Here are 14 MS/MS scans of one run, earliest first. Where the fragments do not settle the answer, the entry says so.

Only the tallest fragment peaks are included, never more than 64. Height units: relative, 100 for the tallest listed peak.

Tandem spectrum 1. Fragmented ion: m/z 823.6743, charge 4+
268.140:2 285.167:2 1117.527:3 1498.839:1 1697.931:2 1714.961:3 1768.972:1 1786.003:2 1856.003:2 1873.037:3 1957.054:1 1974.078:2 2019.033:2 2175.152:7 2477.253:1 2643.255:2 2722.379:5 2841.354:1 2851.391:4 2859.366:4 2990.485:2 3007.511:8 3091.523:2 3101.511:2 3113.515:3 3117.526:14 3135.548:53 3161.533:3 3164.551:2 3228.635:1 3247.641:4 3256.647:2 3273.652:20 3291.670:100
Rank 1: QRPTSPFSTDSNTSAAQNQSQRPRPTK[TMTpro]
ID confidence: probable
Interpreted peaks: 268.14 b2-NH3, 285.17 b2, 1117.53 b10, 1498.84 y10-NH3, 1697.93 y12-NH3, 1714.96 y12, 1768.97 y13-NH3, 1786.00 y13, 1856.00 y14-NH3, 1873.04 y14, 1957.05 y15-NH3, 1974.08 y15, 2175.15 y17, 2643.26 b24, 2722.38 y22, 2841.35 b26, 2990.49 y25-NH3, 3007.51 y25, 3291.67 p

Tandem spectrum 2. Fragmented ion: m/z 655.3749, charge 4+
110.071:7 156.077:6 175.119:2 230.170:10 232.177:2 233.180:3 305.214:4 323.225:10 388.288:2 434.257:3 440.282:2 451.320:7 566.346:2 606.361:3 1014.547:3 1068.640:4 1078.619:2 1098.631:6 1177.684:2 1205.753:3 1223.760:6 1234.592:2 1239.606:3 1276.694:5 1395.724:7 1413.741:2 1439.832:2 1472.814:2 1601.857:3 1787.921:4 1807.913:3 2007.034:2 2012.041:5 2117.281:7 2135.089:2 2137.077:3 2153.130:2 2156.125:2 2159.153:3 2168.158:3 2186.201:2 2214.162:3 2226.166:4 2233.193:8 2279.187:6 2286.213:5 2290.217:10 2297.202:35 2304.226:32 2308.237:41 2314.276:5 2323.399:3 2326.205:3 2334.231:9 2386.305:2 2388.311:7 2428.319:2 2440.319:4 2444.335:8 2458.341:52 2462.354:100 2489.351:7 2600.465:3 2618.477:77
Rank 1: [TMTpro]-ES[Dehydrated]SK[TMTpro]DEEPQK[TMTpro]DK[TMTpro]
ID confidence: outside chance
Competing matches: [TMTpro]-ESS[Dehydrated]K[TMTpro]DEEPQK[TMTpro]DK[TMTpro], outside chance; [TMTpro]-ESSK[TMTpro]D[Dehydrated]EEPQK[TMTpro]DK[TMTpro], outside chance; [TMTpro]-ESSK[TMTpro]DEE[Dehydrated]PQK[TMTpro]DK[TMTpro], outside chance
Interpreted peaks for the leading candidate: 305.21 tag ion, 434.26 b1, 451.32 y1, 566.35 y2, 1205.75 y5-H2O, 1223.76 y5, 1395.72 b7, 2168.16 b11, 2618.48 p

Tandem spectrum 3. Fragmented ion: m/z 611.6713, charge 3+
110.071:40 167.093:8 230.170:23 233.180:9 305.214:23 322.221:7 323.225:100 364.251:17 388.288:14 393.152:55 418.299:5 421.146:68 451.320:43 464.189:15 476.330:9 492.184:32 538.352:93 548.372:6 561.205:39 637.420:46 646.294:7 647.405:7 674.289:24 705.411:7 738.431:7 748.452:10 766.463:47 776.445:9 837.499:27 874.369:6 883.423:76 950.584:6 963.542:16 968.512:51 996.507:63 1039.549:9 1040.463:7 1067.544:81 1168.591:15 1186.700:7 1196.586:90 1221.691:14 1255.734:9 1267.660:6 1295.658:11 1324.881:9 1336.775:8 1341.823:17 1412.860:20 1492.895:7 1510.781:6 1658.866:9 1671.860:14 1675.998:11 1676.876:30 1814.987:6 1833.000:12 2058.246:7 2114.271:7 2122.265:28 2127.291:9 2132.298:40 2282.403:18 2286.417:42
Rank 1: [TMTpro]-Q[Ammonia-loss]DGHASLAEVSK[TMTpro]
ID confidence: favoured
Interpreted peaks: 110.07 imm(H), 305.21 tag ion, 451.32 y1, 538.35 y2, 637.42 y3, 748.45 y4-H2O, 766.46 y4, 837.50 y5, 883.42 b6, 950.58 y6, 968.51 a7, 996.51 b7, 1039.55 a8, 1067.54 b8, 1168.59 a9, 1196.59 b9, 1267.66 a10, 1295.66 b10, 1833.00 p

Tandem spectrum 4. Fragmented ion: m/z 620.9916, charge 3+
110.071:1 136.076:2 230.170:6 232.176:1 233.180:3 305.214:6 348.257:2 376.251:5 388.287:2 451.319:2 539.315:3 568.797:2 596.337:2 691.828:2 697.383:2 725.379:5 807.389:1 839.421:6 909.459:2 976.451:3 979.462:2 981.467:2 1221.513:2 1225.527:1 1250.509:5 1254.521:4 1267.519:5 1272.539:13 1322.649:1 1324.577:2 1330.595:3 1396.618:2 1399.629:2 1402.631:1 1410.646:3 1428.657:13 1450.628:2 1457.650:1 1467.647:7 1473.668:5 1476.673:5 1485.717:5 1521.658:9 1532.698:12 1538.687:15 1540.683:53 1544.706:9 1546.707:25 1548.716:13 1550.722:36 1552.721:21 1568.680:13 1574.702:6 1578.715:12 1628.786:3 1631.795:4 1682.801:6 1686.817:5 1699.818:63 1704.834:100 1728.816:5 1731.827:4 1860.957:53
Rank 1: [TMTpro]-AYGENIGYSEK[TMTpro] and a sodium ion in place of a proton (+21.982 Da), position not fixed by the fragments
ID confidence: uncertain
Interpreted peaks: 136.08 imm(Y), 305.21 tag ion, 348.26 a1, 376.25 b1, 451.32 y1, 539.32 b2, 568.80 y7++, 596.34 b3, 697.38 a4, 725.38 b4, 839.42 b5, 909.46 y5, 1322.65 y9, 1410.65 b10, 1485.72 y10, 1860.96 p

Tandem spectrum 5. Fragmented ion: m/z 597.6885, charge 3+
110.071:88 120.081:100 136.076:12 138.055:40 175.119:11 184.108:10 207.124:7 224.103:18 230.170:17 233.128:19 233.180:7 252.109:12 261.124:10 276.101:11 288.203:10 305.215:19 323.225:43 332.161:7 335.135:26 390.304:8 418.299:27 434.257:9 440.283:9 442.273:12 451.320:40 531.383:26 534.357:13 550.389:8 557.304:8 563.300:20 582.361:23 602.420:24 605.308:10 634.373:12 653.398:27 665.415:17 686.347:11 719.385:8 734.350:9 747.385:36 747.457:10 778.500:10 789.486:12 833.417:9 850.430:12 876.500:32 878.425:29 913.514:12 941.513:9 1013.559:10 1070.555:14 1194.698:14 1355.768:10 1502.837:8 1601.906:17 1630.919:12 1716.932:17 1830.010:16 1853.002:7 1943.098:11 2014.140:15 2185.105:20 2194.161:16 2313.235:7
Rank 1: [TMTpro]-SLELEHIDVK[TMTpro]
ID confidence: probable
Interpreted peaks: 110.07 imm(H), 305.22 tag ion, 451.32 y1, 550.39 y2, 634.37 b3, 665.42 y3, 747.46 b4, 778.50 y4, 876.50 b5, 1013.56 b6

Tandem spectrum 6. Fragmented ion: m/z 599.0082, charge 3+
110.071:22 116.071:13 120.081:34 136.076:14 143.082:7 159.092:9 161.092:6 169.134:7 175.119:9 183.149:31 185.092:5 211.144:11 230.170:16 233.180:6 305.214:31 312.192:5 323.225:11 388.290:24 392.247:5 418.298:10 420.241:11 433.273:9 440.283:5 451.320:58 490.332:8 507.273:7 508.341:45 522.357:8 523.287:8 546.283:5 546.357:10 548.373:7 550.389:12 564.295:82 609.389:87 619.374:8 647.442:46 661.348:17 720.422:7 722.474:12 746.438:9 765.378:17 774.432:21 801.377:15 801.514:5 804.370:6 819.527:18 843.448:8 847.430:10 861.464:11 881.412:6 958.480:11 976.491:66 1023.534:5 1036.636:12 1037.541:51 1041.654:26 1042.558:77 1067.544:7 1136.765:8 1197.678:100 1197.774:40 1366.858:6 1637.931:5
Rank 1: [TMTpro]-DSGPLSDPITGK[TMTpro]
ID confidence: secure
Interpreted peaks: 305.21 tag ion, 312.19 internal PIT, 392.25 a1, 420.24 b1, 451.32 y1, 490.33 y2-H2O, 507.27 b2, 508.34 y2, 546.28 b3-H2O, 564.30 b3, 609.39 y3, 661.35 b4, 722.47 y4, 746.44 a5, 774.43 b5, 801.51 y5-H2O, 819.53 y5, 843.45 b6-H2O, 861.46 b6, 958.48 b7-H2O, 976.49 b7

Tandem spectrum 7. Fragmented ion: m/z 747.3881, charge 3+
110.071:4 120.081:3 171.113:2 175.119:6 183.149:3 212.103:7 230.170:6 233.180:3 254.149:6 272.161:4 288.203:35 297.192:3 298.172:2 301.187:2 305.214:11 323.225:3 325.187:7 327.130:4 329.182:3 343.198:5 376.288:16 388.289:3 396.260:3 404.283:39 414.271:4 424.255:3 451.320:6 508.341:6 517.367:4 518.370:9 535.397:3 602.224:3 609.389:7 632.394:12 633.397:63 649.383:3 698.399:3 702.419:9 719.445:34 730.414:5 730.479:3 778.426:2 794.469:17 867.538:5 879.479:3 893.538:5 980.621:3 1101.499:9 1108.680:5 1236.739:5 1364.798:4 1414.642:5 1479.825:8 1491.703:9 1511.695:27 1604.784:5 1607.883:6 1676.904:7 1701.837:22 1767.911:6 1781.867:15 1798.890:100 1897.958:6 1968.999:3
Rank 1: LGTAVPPISFRPGPC[Carbamidomethyl]SEADLR
ID confidence: secure
Interpreted peaks: 120.08 imm(F), 171.11 b2, 175.12 y1, 254.15 b3-H2O, 272.16 b3, 288.20 y2, 325.19 b4-H2O, 329.18 internal GTAV, 343.20 b4, 424.26 b5-H2O, 698.40 internal PPISFR, 1101.50 y10, 1491.70 y13, 1604.78 y14, 1701.84 y15, 1781.87 y16-NH3, 1798.89 y16, 1897.96 y17, 1969.00 y18

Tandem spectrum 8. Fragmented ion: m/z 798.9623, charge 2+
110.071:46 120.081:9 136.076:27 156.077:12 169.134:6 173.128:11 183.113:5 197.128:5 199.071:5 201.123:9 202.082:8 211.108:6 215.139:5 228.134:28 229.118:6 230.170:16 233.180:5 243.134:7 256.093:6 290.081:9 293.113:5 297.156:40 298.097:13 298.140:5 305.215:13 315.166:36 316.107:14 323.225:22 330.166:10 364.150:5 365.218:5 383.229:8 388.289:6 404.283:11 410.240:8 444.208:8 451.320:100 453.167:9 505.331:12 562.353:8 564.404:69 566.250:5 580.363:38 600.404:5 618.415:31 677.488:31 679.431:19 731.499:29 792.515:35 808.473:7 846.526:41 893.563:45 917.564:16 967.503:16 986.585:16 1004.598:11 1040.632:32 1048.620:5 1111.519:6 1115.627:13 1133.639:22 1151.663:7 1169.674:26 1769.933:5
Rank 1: LNSIEFTDIIK[TMTpro]
ID confidence: secure
Interpreted peaks: 120.08 imm(F), 173.13 internal SI-CO, 183.11 internal SI-H2O, 201.12 internal SI, 202.08 internal NS, 211.11 b2-NH3, 215.14 internal IE-CO, 228.13 b2, 229.12 internal DI, 243.13 internal IE, 297.16 b3-H2O, 298.14 b3-NH3, 305.22 tag ion, 315.17 b3, 330.17 internal SIE, 364.15 internal FTD, 410.24 b4-H2O, 444.21 internal NSIE, 451.32 y1, 564.40 y2, 677.49 y3, 792.52 y4, 893.56 y5, 1040.63 y6, 1151.66 y7-H2O, 1169.67 y7

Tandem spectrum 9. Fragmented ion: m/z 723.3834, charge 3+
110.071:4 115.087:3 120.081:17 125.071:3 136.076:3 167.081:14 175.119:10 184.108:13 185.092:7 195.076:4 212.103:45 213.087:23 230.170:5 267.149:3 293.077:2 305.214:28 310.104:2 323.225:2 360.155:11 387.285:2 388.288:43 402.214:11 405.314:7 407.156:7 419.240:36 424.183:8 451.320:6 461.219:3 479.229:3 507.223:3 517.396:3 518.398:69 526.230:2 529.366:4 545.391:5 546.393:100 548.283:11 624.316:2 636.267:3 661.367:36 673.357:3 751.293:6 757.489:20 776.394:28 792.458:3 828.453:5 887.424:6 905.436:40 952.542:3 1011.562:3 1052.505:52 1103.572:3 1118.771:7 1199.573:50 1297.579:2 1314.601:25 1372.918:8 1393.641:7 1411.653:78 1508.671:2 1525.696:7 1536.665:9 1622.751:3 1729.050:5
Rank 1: [TMTpro]-KIPNPDFFEDLEPFR
ID confidence: probable
Competing matches: K[TMTpro]IPNPDFFEDLEPFR, outside chance
Interpreted peaks for the leading candidate: 120.08 imm(F), 175.12 y1, 184.11 internal PN-CO, 185.09 internal PD-CO, 212.10 internal PN, 213.09 internal PD, 305.21 tag ion, 360.16 internal PDF, 402.21 y3-NH3, 405.31 a1, 419.24 y3, 424.18 internal PNPD, 507.22 internal PDFF, 518.40 a2, 529.37 b2-NH3, 546.39 b2, 548.28 y4, 636.27 internal PDFFE, 661.37 y5, 751.29 internal PDFFED, 757.49 b4, 776.39 y6, 887.42 y7-H2O, 905.44 y7, 952.54 b6-NH3, 1052.51 y8, 1199.57 y9, 1297.58 y10-NH3, 1314.60 y10, 1393.64 y11-H2O, 1411.65 y11, 1508.67 y12-NH3, 1525.70 y12, 1622.75 y13

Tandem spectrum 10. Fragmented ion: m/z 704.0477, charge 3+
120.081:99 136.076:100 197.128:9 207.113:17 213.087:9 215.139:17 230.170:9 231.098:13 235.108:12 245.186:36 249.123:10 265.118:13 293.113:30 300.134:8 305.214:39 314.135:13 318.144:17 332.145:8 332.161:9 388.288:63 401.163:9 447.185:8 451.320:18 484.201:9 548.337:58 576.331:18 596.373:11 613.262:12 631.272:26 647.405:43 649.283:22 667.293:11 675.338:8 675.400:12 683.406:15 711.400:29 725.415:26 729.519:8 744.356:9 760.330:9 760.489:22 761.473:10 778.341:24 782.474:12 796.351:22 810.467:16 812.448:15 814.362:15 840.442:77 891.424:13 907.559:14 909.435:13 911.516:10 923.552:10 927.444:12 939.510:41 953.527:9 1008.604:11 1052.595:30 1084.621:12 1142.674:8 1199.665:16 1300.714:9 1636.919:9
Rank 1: FSTETTFLVDK[TMTpro]YEIL
ID confidence: probable
Interpreted peaks: 120.08 imm(F), 136.08 imm(Y), 207.11 a2, 235.11 b2, 245.19 y2, 305.21 tag ion, 314.14 internal TET-H2O, 318.14 b3-H2O, 332.15 internal TET, 447.19 b4-H2O, 647.41 internal VDK[TMTpro], 649.28 b6-H2O, 667.29 b6, 711.40 internal DK[TMTpro]Y, 725.42 internal K[TMTpro]YE, 760.49 internal LVDK[TMTpro], 796.35 b7-H2O, 810.47 internal VDK[TMTpro]Y, 814.36 b7, 840.44 internal DK[TMTpro]YE, 909.44 b8-H2O, 927.44 b8, 1084.62 y6

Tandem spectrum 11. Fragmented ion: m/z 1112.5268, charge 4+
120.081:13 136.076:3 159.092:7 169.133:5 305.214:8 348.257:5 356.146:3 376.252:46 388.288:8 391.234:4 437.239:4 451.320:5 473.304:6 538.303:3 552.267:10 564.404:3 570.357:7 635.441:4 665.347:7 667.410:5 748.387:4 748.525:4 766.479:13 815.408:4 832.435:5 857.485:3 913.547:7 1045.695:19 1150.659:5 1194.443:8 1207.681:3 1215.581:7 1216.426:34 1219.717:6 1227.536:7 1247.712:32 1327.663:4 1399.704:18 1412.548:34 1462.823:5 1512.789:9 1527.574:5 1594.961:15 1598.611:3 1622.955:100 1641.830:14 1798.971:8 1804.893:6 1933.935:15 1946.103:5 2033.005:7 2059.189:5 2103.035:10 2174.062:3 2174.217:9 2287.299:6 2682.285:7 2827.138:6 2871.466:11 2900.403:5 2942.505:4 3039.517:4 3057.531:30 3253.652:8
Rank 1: unassigned

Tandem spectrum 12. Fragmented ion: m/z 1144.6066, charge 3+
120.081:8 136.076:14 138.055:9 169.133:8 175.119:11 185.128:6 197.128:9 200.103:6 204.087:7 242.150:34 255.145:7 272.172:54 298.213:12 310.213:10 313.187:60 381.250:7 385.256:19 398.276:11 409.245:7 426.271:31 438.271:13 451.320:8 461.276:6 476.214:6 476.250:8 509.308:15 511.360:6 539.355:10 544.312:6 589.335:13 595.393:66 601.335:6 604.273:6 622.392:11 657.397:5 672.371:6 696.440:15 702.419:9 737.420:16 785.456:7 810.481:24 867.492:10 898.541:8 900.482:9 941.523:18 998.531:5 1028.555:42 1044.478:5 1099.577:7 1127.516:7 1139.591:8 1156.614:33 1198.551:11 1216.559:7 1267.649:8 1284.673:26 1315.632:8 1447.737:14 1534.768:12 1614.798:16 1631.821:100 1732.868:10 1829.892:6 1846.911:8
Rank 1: LQALIYPVLQALDFNTPSYQQSMNTPILPR
ID confidence: secure
Interpreted peaks: 120.08 imm(F), 136.08 imm(Y), 169.13 internal PV-CO, 175.12 y1, 185.13 internal AL, 197.13 internal PV, 200.10 internal QA, 242.15 b2, 255.15 y2-NH3, 272.17 y2, 298.21 internal ALI, 310.21 internal PVL, 313.19 b3, 385.26 y3, 398.28 a4, 409.25 b4-NH3, 426.27 b4, 438.27 internal PVLQ, 461.28 internal ALIY, 476.21 internal PSYQ, 509.31 internal PVLQA, 511.36 a5, 539.36 b5, 595.39 y5, 604.27 internal PSYQQ, 622.39 internal PVLQAL, 696.44 y6, 702.42 b6, 810.48 y7, 898.54 b8, 941.52 y8, 1028.56 y9, 1139.59 y10-NH3, 1156.61 y10, 1267.65 y22++, 1284.67 y11, 1447.74 y12, 1534.77 y13, 1614.80 y14-NH3, 1631.82 y14, 1732.87 y15, 1829.89 y16-NH3, 1846.91 y16

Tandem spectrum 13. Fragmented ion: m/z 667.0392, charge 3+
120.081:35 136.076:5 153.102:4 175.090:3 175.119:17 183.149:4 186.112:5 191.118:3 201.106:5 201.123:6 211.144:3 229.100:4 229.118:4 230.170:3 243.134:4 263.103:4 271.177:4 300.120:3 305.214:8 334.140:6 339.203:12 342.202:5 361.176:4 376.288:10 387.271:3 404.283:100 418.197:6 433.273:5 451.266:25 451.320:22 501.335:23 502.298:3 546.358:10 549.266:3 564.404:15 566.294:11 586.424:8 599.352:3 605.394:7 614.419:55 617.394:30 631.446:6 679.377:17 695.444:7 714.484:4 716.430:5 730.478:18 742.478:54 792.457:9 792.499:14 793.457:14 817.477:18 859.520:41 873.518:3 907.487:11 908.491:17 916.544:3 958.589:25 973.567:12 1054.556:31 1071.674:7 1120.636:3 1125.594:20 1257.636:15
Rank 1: [TMTpro]-VPLQMAFDLIDYLR as its M+1 isotope
ID confidence: secure
Interpreted peaks: 120.08 imm(F), 136.08 imm(Y), 175.12 y1, 183.15 internal PL-CO, 201.12 internal DL-CO, 211.14 internal PL, 229.12 internal DL, 263.10 internal FD, 271.18 y2-NH3, 305.21 tag ion, 334.14 internal AFD, 339.20 internal PLQ, 342.20 internal DLI, 376.29 a1, 404.28 b1, 451.27 y3, 501.34 b2, 549.27 y4-NH3, 566.29 y4, 586.42 a3, 614.42 b3, 679.38 y5, 714.48 a4, 742.48 b4, 792.46 y6, 793.46 y6 isotope, 873.52 b5, 907.49 y7, 908.49 y7 isotope, 1054.56 y8, 1125.59 y9

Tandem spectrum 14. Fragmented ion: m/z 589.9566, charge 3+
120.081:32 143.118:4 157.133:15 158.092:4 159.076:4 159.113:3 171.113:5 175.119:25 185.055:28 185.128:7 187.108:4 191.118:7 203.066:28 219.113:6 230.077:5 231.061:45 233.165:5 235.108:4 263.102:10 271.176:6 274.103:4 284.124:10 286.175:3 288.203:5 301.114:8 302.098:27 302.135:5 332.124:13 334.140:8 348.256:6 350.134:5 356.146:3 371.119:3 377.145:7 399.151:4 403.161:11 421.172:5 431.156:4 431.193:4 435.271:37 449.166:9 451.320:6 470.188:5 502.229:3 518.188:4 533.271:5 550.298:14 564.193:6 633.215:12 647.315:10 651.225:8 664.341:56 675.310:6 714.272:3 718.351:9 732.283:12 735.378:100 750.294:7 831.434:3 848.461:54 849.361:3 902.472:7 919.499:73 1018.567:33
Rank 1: DDAFDSVVALANDFLR
ID confidence: secure
Interpreted peaks: 120.08 imm(F), 143.12 internal VA-CO, 157.13 internal AL-CO, 158.09 y1-NH3, 159.11 internal SV-CO, 171.11 internal VA, 175.12 y1, 185.13 internal AL, 187.11 internal SV, 191.12 internal AF-CO, 203.07 a2, 219.11 internal AF, 230.08 internal ND, 231.06 b2, 235.11 internal FD-CO, 263.10 internal FD, 271.18 y2-NH3, 274.10 a3, 284.12 internal DSV-H2O, 286.18 internal SVV, 288.20 y2, 301.11 internal AND, 302.10 b3, 302.14 internal DSV, 332.12 internal FDS-H2O, 334.14 internal DAF, 350.13 internal FDS, 377.15 internal NDF, 421.17 a4, 431.16 b4-H2O, 435.27 y3, 449.17 b4, 533.27 y4-NH3, 550.30 y4, 564.19 b5, 633.22 b6-H2O, 647.32 y5-NH3, 651.23 b6, 664.34 y5, 718.35 y6-NH3, 732.28 b7-H2O, 735.38 y6, 750.29 b7, 831.43 y7-NH3, 848.46 y7, 849.36 b8, 902.47 y8-NH3, 919.50 y8, 1018.57 y9

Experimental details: Sample source (organism): Rattus norvegicus. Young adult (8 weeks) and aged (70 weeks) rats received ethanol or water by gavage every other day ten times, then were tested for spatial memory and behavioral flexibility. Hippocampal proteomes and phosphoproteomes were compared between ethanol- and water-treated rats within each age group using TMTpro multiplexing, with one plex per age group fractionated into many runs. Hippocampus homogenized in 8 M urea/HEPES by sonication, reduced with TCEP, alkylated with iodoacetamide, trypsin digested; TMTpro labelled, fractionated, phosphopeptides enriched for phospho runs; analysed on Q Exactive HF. Conditions of this sample: material: hippocampus; time: young adult (8 weeks old at start); tmt mix: ethanol gavage and water gavage rats; fraction: 22. The digesting enzyme was trypsin. The mass spectrometer was Q Exactive HF.